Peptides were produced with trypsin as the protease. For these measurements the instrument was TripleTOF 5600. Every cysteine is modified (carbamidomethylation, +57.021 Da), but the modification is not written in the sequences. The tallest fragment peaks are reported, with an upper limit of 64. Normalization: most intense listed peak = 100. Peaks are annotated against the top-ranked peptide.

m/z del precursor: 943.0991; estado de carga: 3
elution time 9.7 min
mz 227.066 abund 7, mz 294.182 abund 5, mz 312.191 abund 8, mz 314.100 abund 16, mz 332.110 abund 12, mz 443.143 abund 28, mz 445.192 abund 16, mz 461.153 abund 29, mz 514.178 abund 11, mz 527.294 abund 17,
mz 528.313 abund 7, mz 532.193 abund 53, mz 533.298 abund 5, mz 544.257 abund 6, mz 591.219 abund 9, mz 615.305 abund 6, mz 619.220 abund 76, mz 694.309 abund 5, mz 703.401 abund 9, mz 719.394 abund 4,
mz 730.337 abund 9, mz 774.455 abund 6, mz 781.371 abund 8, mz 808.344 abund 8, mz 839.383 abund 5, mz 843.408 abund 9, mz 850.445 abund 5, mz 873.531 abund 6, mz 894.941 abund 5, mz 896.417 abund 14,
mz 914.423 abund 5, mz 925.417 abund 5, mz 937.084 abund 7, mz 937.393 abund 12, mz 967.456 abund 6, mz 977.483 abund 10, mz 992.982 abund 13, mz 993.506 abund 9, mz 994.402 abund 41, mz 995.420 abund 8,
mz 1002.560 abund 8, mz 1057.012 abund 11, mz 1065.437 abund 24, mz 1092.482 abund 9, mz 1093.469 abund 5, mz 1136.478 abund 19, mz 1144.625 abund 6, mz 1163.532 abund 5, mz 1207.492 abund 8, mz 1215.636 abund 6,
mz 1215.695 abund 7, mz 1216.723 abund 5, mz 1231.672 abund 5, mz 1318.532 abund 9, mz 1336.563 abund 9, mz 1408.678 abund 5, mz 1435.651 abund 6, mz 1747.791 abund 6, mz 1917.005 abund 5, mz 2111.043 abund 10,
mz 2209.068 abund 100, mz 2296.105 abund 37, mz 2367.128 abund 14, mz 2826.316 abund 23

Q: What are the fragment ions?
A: 527.294 = y5; 808.344 = y7 +NS[Phospho]; 937.393 = y8 +E; 994.402 = y9 +G; 1065.437 = y10 +A; 1136.478 = y11 +A; 1207.492 = y12 +A; 1336.563 = y13 +E; 1747.791 = y18; 2209.068 = y23; 2296.105 = y24 +S; 2367.128 = y25 +A; 332.110 = b3 +[Acetyl]-SDS; 461.153 = b4 +E; 532.193 = b5 +A; 619.220 = b6 +S; 896.417 = y9-H3PO4; 967.456 = y10-H3PO4; 1318.532 = y13-H2O; 1408.678 = y15-H3PO4; 1917.005 = y21-H3PO4; 227.066 = b2-H2O; 314.100 = b3-H2O; 443.143 = b4-H2O; 514.178 = b5-H2O; 937.084 = precursor-H2O+++

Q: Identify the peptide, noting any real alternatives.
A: [Acetyl]-SDSEASPPPAVAVAAVEAAAGENS[Phospho]PSPAR [0.98]

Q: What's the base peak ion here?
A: The peak at m/z 2209.068 belongs to y23, i.e. the last 23 residues (PPPAVAVAAVEAAAGENSPSPAR), charge 1+.

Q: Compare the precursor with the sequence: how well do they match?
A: By calculation the m/z is 943.0976, which means an error of +1.6 ppm.